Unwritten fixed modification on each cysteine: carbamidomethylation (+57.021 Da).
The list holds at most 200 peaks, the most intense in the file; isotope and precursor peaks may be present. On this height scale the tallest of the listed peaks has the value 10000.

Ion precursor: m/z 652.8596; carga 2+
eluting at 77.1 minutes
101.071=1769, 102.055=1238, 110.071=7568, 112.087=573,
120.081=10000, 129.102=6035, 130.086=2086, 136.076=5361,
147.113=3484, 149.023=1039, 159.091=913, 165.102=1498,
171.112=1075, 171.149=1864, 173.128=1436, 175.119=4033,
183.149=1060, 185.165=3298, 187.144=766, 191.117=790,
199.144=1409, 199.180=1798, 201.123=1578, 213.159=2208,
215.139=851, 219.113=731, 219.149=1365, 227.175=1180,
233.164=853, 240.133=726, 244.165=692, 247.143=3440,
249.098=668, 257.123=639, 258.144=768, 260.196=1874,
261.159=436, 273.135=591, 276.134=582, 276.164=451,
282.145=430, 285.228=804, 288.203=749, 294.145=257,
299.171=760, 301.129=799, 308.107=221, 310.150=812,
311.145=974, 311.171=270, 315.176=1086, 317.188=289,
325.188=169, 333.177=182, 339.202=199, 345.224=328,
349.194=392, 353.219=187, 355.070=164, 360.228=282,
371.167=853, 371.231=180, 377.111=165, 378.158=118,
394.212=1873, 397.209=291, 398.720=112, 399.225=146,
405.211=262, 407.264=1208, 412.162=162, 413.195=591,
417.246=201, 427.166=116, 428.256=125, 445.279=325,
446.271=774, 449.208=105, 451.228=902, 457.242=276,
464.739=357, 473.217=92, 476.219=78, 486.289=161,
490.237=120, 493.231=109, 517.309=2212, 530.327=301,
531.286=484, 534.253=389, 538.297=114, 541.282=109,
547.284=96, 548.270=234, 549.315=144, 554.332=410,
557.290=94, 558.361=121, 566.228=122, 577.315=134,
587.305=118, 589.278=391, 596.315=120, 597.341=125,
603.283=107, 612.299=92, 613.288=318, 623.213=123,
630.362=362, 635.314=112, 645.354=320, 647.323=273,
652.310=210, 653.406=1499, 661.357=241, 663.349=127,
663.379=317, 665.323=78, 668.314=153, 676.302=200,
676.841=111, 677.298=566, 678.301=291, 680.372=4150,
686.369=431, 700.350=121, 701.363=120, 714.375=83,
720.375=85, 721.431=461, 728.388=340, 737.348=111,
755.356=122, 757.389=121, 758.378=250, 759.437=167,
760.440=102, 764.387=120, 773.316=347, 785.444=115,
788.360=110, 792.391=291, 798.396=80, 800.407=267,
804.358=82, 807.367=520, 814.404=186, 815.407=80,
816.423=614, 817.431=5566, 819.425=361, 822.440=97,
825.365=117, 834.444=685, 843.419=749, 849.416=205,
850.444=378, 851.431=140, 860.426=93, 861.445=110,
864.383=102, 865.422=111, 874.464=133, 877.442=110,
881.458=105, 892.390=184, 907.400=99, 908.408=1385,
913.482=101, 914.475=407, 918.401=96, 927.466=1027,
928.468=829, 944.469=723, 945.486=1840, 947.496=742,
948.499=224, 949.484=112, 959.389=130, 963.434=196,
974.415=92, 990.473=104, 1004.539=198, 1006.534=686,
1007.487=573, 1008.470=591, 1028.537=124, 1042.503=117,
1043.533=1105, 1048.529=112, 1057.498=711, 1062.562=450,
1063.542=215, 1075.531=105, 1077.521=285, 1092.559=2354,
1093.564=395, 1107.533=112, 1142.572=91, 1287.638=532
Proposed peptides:
1) LVFQHYATLGR: confident, 98%
Elemental formula: C61H93N17O15
Error: +0.7 ppm
Share of listed intensity explained: 44%
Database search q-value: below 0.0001
Organism: Schistosoma mansoni
Identified fragments: 120.081 (imm F), 110.071 (imm H), 817.431 (y7), 136.076 (imm Y), 680.372 (y6), 175.119 (y1), 247.143 (int. VF), 185.165 (a2), 1092.559 (y9), 517.309 (y5), 213.159 (b2), 945.486 (y8), 101.071 (imm Q), 219.149 (int. VF-CO), 171.112 (int. LG), 215.139 (int. TL), 301.129 (int. HY), 446.271 (y4), 187.144 (int. TL-CO), 413.195 (int. FQH), 273.135 (int. HY-CO), 276.134 (int. FQ), 112.087 (imm R-NH3), 1093.564 (y9 isotope), 464.739 (y8-NH3^2), 345.224 (y3), 360.228 (b3), 800.407 (y7-NH3), 663.349 (y6-NH3), 596.315 (y10^2), 587.305 (y10-H2O^2), 1075.531 (y9-NH3), 557.290 (b10-NH3^2), 473.217 (int. HYAT)

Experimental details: The sample comes from Schistosoma mansoni. Recorded for this sample: material: male posterior third (back end); time: adult, 45 days after mouse infection; sex: male. The digest was prepared with trypsin.